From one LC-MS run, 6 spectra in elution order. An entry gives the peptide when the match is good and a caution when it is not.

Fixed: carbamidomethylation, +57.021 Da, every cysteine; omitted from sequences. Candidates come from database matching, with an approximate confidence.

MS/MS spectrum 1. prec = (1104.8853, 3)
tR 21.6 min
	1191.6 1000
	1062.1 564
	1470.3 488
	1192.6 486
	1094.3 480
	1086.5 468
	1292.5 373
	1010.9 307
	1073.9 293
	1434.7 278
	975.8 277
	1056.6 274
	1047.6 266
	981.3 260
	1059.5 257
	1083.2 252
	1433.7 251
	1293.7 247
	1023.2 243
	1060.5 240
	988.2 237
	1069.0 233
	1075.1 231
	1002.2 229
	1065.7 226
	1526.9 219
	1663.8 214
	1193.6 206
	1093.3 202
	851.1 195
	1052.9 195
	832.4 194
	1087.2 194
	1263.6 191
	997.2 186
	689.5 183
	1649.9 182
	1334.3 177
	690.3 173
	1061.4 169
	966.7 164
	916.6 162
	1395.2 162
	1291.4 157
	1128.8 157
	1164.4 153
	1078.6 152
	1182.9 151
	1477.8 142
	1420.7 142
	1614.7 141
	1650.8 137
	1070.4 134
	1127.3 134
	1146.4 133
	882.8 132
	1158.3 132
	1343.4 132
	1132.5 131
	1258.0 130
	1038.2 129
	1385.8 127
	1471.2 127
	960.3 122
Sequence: ILADIDYSGSEVAVMVN(deam)GGGATPAMELYILNK (0.90)
Marked peaks: 832.4 (b(16)++), 1010.9 (b(21)++), 1094.3 (y(9)), 1146.4 (b(11)-H2O), 1164.4 (b(11)), 1182.9 (y(23)++), 1191.6 (y(10)), 1192.6 (y(10) isotope), 1263.6 (b(12)), 1292.5 (y(11)), 1293.7 (y(11) isotope), 1420.7 (y(13)), 1433.7 (b(14)), 1434.7 (b(14) isotope), 1470.3 (b(29)++), 1477.8 (y(14)), 1526.9 (b(30)++), 1649.9 (y(16)), 1650.8 (y(16) isotope), 1663.8 (b(16))

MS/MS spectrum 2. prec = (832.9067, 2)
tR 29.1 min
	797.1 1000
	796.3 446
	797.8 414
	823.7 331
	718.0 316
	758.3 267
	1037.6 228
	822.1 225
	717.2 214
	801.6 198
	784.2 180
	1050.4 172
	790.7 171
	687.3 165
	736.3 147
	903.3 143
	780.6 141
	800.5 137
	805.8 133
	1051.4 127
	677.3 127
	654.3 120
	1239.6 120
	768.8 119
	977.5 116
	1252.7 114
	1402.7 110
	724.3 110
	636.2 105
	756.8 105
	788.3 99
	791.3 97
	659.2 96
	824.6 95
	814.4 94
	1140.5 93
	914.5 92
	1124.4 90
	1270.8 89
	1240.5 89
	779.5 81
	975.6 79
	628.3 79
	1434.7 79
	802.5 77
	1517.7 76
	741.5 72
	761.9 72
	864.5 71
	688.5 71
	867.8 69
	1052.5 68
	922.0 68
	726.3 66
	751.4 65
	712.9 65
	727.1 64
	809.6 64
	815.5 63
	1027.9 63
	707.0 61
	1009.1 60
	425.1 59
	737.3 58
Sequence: TEYGYHIIYVYDK as its M+1 isotope (0.99)
Marked peaks: 425.1 (y(3)), 687.3 (y(5)), 688.5 (y(5) isotope), 751.4 (b(6)), 800.5 (y(6)), 823.7 (prec-H2O++), 864.5 (b(7)), 977.5 (b(8)), 1050.4 (y(8)), 1051.4 (y(8) isotope), 1140.5 (b(9)), 1239.6 (b(10)), 1240.5 (b(10) isotope), 1252.7 (y(10)-H2O), 1270.8 (y(10)), 1402.7 (b(11)), 1517.7 (b(12))

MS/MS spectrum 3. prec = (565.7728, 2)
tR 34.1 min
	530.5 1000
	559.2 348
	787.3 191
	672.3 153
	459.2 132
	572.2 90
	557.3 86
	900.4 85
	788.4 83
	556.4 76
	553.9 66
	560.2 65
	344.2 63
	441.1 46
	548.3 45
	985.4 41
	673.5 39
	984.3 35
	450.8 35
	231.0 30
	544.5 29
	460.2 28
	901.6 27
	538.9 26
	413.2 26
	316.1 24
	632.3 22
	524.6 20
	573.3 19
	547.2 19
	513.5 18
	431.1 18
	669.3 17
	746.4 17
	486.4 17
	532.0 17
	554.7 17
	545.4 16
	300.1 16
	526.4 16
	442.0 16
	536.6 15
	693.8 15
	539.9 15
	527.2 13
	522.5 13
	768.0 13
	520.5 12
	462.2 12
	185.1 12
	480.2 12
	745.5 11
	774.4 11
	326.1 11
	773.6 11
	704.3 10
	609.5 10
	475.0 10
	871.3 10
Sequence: N(deam)DLDLPWEK (0.98)
Marked peaks: 231.0 (b(2)), 316.1 (a(3)), 344.2 (b(3)), 441.1 (b(4)-H2O), 442.0 (b(4)-H2O isotope), 450.8 (y(7)++), 459.2 (b(4)), 460.2 (b(4) isotope), 559.2 (y(4)), 560.2 (y(4) isotope), 572.2 (b(5)), 573.3 (b(5) isotope), 672.3 (y(5)), 673.5 (y(5) isotope), 787.3 (y(6)), 788.4 (y(6) isotope), 900.4 (y(7)), 901.6 (y(7) isotope), 984.3 (b(8))

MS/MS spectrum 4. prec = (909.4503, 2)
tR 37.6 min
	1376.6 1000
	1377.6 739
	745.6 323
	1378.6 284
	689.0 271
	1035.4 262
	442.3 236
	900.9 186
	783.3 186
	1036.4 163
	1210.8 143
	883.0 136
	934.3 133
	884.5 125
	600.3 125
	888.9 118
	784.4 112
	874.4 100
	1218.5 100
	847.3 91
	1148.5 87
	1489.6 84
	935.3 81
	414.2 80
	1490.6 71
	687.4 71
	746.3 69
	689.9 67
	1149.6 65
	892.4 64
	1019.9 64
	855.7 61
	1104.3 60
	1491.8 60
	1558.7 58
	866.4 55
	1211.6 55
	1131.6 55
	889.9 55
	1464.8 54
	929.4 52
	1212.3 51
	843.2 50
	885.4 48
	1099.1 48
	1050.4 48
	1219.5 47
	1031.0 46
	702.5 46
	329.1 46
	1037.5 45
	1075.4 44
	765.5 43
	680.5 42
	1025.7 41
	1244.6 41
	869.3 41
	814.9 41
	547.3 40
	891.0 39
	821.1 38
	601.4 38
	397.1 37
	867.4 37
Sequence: N(deam)GGVLPMITSCSPGWIK (0.98)
Marked peaks: 329.1 (b(4)), 414.2 (a(5)), 442.3 (b(5)), 600.3 (y(5)), 601.4 (y(5) isotope), 687.4 (y(6)), 689.0 (y(12)++), 745.6 (y(13)++), 783.3 (b(8)), 784.4 (b(8) isotope), 847.3 (y(7)), 866.4 (b(9)-H2O), 884.5 (b(9)), 885.4 (b(9) isotope), 934.3 (y(8)), 935.3 (y(8) isotope), 1035.4 (y(9)), 1036.4 (y(9) isotope), 1148.5 (y(10)), 1149.6 (y(10) isotope), 1218.5 (b(12)), 1219.5 (b(12) isotope), 1376.6 (y(12)), 1377.6 (y(12) isotope), 1489.6 (y(13)), 1490.6 (y(13) isotope), 1558.7 (b(15))

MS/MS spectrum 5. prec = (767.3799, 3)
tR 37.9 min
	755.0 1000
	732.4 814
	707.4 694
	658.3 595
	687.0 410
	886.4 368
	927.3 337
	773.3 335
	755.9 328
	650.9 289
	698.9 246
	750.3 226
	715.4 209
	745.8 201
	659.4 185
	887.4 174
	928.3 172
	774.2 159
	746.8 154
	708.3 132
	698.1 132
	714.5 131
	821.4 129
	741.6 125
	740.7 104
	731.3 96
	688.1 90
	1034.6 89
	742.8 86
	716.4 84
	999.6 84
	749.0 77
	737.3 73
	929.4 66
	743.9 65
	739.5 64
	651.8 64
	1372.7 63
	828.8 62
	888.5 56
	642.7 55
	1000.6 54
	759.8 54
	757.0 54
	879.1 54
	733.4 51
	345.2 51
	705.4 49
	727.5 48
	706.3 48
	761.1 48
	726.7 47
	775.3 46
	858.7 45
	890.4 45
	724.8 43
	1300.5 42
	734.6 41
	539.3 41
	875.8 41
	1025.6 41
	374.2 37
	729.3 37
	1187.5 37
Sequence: HCDQWTVPYLLIDPTDLGR as its M+1 isotope (0.99)
Marked peaks: 345.2 (y(3)), 650.9 (b(10)++), 658.3 (y(6)), 659.4 (y(6) isotope), 687.0 (y(12)++), 707.4 (b(11)++), 755.0 (b(12)-H2O++), 761.1 (prec-H2O+++), 773.3 (y(7)), 774.2 (y(7) isotope), 821.4 (b(13)++), 886.4 (y(8)), 887.4 (y(8) isotope), 927.3 (b(7)), 928.3 (b(7) isotope), 999.6 (y(9)), 1000.6 (y(9) isotope), 1025.6 (b(17)-H2O++), 1034.6 (b(17)++), 1187.5 (b(9)), 1300.5 (b(10)), 1372.7 (y(12))

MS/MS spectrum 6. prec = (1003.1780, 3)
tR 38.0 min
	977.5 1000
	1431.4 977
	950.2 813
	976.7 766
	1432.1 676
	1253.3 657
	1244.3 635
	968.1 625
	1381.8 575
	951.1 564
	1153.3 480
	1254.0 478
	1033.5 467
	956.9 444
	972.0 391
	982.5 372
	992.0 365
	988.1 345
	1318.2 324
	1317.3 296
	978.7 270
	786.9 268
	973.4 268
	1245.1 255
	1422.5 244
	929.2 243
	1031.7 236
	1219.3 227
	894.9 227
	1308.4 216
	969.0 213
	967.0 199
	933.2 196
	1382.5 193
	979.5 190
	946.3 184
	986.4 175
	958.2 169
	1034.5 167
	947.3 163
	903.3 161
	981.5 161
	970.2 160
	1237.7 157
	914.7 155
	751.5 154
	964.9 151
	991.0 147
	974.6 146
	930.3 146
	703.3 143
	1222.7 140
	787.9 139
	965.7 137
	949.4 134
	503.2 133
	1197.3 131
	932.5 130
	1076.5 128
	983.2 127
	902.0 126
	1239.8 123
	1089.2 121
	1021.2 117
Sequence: SAAGAHLSPIGNIAAAVADTWSNESIQQ(deam)VK (0.50) / SAAGAHLSPIGNIAAAVADTWSNESIQ(deam)QVK (0.30) / SAAGAHLSPIGNIAAAVADTWSN(deam)ESIQQVK (0.10)
Marked peaks (best match): 503.2 (y(4)), 703.3 (y(6)), 751.5 (b(17)++), 786.9 (b(18)++), 894.9 (b(20)++), 946.3 (y(8)), 967.0 (y(18)++), 988.1 (b(21)++), 1031.7 (b(22)++), 1033.5 (y(9)), 1034.5 (y(9) isotope), 1076.5 (b(12)), 1153.3 (b(24)++), 1244.3 (b(26)-H2O++), 1253.3 (b(26)++), 1308.4 (b(27)-H2O++), 1381.8 (b(28)++), 1431.4 (b(29)++)

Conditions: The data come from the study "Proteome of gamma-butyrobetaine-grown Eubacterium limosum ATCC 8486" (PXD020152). Sample organism: Eubacterium limosum. The digest was prepared with trypsin. Analysis was carried out on Orbitrap Fusion. Expect fragment mass errors of up to 0.5 m/z.